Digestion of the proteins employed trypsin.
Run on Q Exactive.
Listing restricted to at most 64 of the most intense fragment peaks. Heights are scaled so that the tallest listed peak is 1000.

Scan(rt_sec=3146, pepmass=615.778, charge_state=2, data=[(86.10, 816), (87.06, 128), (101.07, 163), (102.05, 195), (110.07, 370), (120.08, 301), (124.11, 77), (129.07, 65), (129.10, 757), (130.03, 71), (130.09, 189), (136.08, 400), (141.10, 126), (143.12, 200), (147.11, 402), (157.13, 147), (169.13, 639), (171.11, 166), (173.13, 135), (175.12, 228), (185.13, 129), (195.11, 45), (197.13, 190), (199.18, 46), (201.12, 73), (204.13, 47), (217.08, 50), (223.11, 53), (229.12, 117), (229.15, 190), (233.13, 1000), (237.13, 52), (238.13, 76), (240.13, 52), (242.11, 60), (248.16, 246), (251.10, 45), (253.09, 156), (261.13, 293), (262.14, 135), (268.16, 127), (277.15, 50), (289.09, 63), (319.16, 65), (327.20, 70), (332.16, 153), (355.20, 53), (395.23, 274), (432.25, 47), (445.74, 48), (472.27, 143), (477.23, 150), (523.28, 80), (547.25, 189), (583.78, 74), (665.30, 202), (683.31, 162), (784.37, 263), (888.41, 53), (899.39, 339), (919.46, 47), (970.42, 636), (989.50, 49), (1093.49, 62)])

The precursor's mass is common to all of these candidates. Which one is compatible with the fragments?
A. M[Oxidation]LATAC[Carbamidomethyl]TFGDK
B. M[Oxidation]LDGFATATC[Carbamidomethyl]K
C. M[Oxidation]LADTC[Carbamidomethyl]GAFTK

Chosen: C (M[Oxidation]LADTC[Carbamidomethyl]GAFTK). A count of matched b and y ions gives 7 for A, 3 for B and 10 for C.

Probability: 99%
What each peak is: 86.10 (Imm-L/I), 101.07 (int. GA-CO), 120.08 (Imm-F), 129.07 (int. GA), 129.10 (y1-H2O), 130.09 (y1-NH3), 147.11 (y1), 157.13 (int. LA-CO), 185.13 (int. LA), 197.13 (b2-CH4SO), 217.08 (int. DT), 233.13 (a2), 248.16 (y2), 261.13 (b2), 268.16 (b3-CH4SO), 289.09 (int. C[Carbamidomethyl]GA), 332.16 (b3), 395.23 (y3), 523.28 (y5), 583.78 (precursor-CH4SO++), 665.30 (y6-H2O), 683.31 (y6), 784.37 (y7), 899.39 (y8), 970.42 (y9)